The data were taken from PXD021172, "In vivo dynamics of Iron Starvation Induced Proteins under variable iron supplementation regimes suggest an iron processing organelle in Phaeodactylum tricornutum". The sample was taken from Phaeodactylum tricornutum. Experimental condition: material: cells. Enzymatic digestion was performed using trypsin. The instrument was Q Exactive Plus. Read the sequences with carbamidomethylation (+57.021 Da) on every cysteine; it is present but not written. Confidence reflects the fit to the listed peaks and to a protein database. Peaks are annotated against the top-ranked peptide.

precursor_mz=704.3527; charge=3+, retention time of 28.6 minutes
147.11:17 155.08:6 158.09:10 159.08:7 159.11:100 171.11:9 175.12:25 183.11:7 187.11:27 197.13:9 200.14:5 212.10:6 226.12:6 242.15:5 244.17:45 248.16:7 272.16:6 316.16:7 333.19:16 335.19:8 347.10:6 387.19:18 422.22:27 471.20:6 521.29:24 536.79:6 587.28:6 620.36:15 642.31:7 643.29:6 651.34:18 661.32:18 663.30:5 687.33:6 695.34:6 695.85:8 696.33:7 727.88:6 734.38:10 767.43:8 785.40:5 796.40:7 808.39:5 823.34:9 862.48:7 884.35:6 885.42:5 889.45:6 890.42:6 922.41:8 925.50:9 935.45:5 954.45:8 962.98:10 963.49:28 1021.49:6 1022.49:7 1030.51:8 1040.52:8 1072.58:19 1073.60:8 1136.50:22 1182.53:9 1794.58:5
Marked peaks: y1 147.11, a2 159.11, b2 187.11, y2 248.16, b3-18 316.16, y3 335.19, y4 422.22, int(FGEH) 471.20, y5 521.29, y6 620.36, y14^2 727.88, y7 767.43, y15^2 796.40, y17^2 889.45, y9 925.50, y18-17^2 954.45, y18^2 962.98, y10 1040.52
ID: SVFGEHATNKDGTFVVSSTK (almost certain)
Mods: none | Error: +1.5 ppm | Explained intensity: 40% | Bonds covered: 13 of 19 | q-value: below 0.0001 | Neutral mass: 2110.036 Da | Stretches of unproven order: S1-V2, G4-E5, A7-K10, G12-T13